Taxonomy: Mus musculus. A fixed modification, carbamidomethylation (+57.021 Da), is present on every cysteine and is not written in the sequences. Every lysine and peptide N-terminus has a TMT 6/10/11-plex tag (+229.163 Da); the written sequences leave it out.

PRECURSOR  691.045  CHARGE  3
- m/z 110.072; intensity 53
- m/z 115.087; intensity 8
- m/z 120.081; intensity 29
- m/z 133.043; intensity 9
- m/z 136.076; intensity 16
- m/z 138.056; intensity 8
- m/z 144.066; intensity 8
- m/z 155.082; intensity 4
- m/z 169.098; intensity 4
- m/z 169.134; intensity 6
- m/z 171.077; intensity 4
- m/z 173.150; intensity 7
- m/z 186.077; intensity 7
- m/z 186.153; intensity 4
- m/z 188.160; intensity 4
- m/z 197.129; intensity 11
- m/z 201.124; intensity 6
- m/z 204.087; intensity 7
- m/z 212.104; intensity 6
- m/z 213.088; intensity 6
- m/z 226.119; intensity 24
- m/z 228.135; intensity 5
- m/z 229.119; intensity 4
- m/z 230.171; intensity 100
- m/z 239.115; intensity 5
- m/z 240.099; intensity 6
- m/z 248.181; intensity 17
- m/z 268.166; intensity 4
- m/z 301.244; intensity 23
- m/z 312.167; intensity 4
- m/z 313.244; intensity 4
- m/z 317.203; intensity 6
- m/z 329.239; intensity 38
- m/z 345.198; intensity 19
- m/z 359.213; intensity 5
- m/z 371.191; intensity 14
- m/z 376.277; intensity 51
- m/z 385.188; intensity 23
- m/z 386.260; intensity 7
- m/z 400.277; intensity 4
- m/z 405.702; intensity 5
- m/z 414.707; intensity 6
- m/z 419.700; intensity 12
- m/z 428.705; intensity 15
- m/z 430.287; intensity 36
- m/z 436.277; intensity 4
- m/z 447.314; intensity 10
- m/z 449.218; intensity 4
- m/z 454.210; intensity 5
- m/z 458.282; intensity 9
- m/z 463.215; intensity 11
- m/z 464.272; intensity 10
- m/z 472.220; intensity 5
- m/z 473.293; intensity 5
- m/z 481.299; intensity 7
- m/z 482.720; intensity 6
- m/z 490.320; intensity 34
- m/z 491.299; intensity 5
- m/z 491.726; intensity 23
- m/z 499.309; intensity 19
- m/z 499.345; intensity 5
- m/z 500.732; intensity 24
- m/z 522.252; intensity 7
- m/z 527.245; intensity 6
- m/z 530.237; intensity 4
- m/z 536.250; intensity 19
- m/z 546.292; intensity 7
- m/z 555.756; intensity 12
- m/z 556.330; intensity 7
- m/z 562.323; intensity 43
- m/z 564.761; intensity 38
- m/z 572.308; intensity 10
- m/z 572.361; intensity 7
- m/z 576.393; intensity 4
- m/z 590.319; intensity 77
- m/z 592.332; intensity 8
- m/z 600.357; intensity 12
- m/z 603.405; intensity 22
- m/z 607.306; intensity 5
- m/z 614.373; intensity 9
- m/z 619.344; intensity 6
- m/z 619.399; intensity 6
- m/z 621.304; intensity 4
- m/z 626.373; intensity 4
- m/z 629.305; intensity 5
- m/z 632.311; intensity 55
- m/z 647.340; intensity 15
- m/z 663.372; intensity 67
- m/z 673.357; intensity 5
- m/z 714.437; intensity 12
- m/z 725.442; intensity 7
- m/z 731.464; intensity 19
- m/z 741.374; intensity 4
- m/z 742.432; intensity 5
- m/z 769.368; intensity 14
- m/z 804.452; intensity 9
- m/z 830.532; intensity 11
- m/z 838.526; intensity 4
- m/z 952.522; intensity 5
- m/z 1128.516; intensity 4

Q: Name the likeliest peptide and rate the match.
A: EASN[Deamidated]HSSGAGLVQINK (confidence 0.99)

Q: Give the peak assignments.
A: 110.072 is imm H | 230.171 is whole tag | 359.213 is b1 | 376.277 is y1 | 385.188 is b5²⁺ | 419.700 is b6-H2O²⁺ | 428.705 is b6²⁺ | 463.215 is b7-H2O²⁺ | 472.220 is b7²⁺ | 473.293 is y2-NH3 | 490.320 is y2 | 491.726 is b8-H2O²⁺ | 500.732 is b8²⁺ | 527.245 is b9-H2O²⁺ | 536.250 is b9²⁺ | 555.756 is b10-H2O²⁺ | 564.761 is b10²⁺ | 603.405 is y3 | 621.304 is b11²⁺ | 632.311 is b4 | 714.437 is y4-NH3 | 731.464 is y4 | 741.374 is a5 | 769.368 is b5 | 830.532 is y5 | 1128.516 is b10

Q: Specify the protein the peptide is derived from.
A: Cation-dependent mannose-6-phosphate receptor (M6pr, P24668), residues 81 to 96.

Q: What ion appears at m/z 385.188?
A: The ion b5²⁺ gives the peak at m/z 385.188; it corresponds to the first 5 residues (EASNH), charge 2+.

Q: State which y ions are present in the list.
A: y1, y2, y3, y4 and y5.

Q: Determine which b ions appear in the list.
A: b1, b4, b5, b6, b7, b8, b9, b10 and b11.